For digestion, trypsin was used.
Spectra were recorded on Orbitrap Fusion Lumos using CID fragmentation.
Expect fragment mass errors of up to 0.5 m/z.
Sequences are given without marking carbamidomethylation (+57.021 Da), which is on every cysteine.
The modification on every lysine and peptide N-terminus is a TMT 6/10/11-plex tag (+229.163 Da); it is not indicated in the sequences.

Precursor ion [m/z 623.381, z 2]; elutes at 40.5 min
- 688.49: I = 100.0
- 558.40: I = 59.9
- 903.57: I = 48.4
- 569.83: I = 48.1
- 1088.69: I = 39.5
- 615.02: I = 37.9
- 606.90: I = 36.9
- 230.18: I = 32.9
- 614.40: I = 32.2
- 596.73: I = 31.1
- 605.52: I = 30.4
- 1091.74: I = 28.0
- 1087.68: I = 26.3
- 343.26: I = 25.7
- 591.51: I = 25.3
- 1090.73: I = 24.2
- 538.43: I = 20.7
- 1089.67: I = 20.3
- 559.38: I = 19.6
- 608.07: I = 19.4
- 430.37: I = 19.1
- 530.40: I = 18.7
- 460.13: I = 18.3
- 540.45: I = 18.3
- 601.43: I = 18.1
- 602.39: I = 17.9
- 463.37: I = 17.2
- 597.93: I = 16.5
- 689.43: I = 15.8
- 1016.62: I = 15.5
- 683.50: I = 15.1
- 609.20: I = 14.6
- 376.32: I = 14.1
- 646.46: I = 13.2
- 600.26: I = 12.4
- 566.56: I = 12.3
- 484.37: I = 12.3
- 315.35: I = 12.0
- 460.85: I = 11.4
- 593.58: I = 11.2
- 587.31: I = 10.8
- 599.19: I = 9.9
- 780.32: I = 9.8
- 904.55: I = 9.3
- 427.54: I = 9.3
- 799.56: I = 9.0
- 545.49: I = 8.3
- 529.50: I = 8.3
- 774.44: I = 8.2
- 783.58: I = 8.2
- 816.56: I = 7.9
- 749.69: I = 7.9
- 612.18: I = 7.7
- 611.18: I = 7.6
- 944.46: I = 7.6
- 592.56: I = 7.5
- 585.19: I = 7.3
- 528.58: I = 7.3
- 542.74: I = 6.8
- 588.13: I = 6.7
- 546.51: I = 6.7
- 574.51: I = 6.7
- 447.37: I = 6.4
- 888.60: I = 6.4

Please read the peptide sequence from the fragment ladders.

The uncharged mass of the precursor at m/z 623.381 (2+) is 1244.747 Da.

The y ions, taken from the C-terminus, build up from water plus a proton (19.018):
y1 376.32: +357.30 = K(+229.16)
y2 463.37: +87.05 = S
y3 591.51: +128.14 = Q
y4 688.49: +96.98 = P
y5 816.56: +128.07 = Q
y6 903.57: +87.01 = S
Difference between MH+ and the last y ion: 342.18 = L/I with the terminal +229.16

b series, reading in from the N-terminus, initial value a proton (1.007):
b1 343.26: +342.25 = L/I with the terminal +229.16
b2 430.37: +87.11 = S
b3 558.40: +128.03 = Q
b5 783.58: +225.18 = a gap that could be P + Q
The gap from the last b ion to the whole peptide (MH+, less water) is 444.16, which corresponds to a gap that could be K(+229.16) + S

Result: LSQPQSK, 1244.749 Da (calculated). The steps do not tell L from I, so the letters chosen there are not shown by the ladders.

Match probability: 0.99
Peak identities: y1 376.32; y2 463.37; y3 591.51; y4 688.49; y5 816.56; y6 903.57; b1 343.26; b2 430.37; b3 558.40; b5 783.58; y3-NH3 574.51; y5-NH3 799.56; b3-H2O 540.45; a1 315.35; a3 530.40; parent-H2O(2+) 614.40; b3 M+1 559.38; y3 M+1 592.56; y4 M+1 689.43; y6 M+1 904.55